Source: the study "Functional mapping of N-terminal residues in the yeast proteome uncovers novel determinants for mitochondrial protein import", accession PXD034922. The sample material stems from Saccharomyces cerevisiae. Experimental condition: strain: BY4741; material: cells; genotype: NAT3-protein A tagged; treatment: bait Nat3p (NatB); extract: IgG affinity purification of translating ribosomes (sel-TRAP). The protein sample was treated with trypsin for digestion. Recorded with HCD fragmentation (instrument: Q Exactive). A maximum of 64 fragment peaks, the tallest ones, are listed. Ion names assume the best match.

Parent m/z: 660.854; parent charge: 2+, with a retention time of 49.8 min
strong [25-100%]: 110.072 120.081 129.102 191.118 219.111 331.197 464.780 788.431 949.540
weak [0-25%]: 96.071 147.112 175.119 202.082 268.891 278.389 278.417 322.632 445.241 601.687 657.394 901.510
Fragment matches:
mz,ion
147.112,y(1) +K
331.197,y(3) +PS
445.241,y(4) +N
657.394,y(6) +VI
788.431,y(7) +M
901.510,y(8) +L
219.111,b(2) +FA
129.102,y(1)-H2O
191.118,a(2)
202.082,int(SN)
120.081,imm(F)
Peptide candidates:
#1 FASNLMVINPSK 99%
Modifications: none
Calculated monoisotopic mass: 1319.6908 Da
Share of listed intensity explained: 64%
Cleavages seen: 7 of 11
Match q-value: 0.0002
Protein: Glucose N-acetyltransferase 1 (GNT1, Q12096)
Protein positions: 313-324
Taxon: Saccharomyces cerevisiae